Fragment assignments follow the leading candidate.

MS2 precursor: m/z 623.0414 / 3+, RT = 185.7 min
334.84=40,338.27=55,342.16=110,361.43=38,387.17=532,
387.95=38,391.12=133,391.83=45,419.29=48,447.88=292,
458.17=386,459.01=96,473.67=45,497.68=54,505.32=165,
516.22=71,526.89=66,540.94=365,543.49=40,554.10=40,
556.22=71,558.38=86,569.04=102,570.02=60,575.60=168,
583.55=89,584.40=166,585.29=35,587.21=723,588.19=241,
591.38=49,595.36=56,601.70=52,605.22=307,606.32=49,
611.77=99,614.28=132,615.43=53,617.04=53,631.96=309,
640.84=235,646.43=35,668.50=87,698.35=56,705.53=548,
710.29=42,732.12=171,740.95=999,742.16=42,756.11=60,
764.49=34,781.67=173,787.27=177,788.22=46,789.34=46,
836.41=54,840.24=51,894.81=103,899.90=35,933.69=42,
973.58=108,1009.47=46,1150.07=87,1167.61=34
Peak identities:
- 387.17: y3
- 458.17: y4
- 587.21: y5
- 787.27: y7
- 973.58: y9
- 668.50: b4
- 781.67: b5
- 894.81: b6
- 447.88: b6(2+)
- 505.32: b7(2+)
- 540.94: b8(2+)
- 1167.61: b9
- 584.40: b9(2+)
- 705.53: b11(2+)
- 740.95: b12(2+)
- 575.60: b9-H2O(2+)
- 631.96: b10-H2O(2+)
- 732.12: b12-H2O(2+)
- 640.84: b10(2+) or y12-H2O(2+)
- 459.01: y4 M+1
- 588.19: y5 M+1
- 788.22: y7 M+1
Proposed peptide: (+229.16)-LLLVLLDASLEAPDR (prob. 99%)
Modified residues: a TMT 6/10/11-plex tag on the N-terminus; Calculated mass: 1866.1029 Da; Error: -0.3 ppm; Matched intensity: 69%; Organism: Paratrimastix pyriformis; Measured neutral mass: 1866.102 Da; Residues the ladder does not order: L1-V4, P13-R15

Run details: Sample source (organism): Paratrimastix pyriformis. Sample details: material: cells; tmt channels: differential centrifugation subcellular fractions (LOPIT). Protease used: trypsin. MS instrument: Orbitrap Fusion | fragmentation: CID. MS2 resolution: low (0.5 m/z tolerance).